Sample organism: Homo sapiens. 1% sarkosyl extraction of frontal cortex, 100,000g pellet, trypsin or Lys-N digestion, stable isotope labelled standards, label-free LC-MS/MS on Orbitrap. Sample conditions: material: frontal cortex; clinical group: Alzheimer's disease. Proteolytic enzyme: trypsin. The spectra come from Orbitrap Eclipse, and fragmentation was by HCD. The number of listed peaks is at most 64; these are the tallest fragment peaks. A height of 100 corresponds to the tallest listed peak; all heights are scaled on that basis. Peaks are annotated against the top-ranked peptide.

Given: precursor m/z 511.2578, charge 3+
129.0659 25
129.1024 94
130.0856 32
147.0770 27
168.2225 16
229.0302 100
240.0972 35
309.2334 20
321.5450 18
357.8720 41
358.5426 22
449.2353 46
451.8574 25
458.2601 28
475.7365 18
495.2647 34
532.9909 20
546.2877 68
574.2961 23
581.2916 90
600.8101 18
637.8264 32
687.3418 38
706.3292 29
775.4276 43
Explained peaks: 129.1024 -> y1-H2O+, 130.0856 -> y1-NH3+, 240.0972 -> b2-H2O+, 449.2353 -> y4+, 495.2647 -> y9++, 546.2877 -> y5+, 581.2916 -> y11++, 637.8264 -> y12++, 775.4276 -> y7+
Candidate sequences:
- EQLGDDVTKPSSQK - 0.90
Formula: C63H106N18O26 | Theoretical neutral mass: 1530.7526 Da | Matched intensity: 50% | Bond coverage: 6 of 13 | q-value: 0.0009 | Observed mass: 1530.752 Da